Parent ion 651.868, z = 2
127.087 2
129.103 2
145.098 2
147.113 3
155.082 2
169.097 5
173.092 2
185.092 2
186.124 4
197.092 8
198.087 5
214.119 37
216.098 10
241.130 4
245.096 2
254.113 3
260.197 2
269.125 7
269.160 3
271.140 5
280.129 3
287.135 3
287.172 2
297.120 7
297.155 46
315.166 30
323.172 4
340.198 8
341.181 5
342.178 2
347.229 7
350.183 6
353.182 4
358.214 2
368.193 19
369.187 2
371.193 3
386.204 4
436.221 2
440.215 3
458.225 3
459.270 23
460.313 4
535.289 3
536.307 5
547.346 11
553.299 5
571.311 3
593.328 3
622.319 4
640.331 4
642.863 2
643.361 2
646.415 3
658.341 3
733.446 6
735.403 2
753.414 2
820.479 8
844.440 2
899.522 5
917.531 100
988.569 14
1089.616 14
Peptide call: VNTAPSSVSLSLK
Probability correct: 0.99
PTMs: none
Molecular formula: C56H99N15O20
Intensity explained: 82%
Bond coverage: 11 of 12
Neutral mass: 1301.721 Da
Residues the ladder does not order: V1-N2
Fragment assignments: y1-H2O at 129.103; internal TA-CO at 145.098; y1 at 147.113; internal TA-H2O at 155.082; internal AP at 169.097; internal TA at 173.092; internal PS at 185.092; a2 at 186.124; b2-NH3 at 197.092; internal NT-H2O at 198.087; b2 at 214.119; internal NT at 216.098; y2 at 260.197; internal NTA-H2O at 269.125; internal NTA at 287.135; a3 at 287.172; b3-H2O at 297.155; b3 at 315.166; y3 at 347.229; b4-H2O at 368.193; internal PSSV at 371.193; b4 at 386.204; internal PSSVS at 458.225; y9 2+ at 459.270; y4 at 460.313; y11-H2O 2+ at 536.307; y5 at 547.346; internal PSSVSL at 571.311; y12-H2O 2+ at 593.328; p-H2O 2+ at 642.863; p-NH3 2+ at 643.361; y6 at 646.415; y7 at 733.446; y8 at 820.479; y9-H2O at 899.522; y9 at 917.531; y10 at 988.569; y11 at 1089.616

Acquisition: Experimental condition: run type: standard. Fragmentation was carried out by HCD. No biological sample was used; the peptides were synthesised.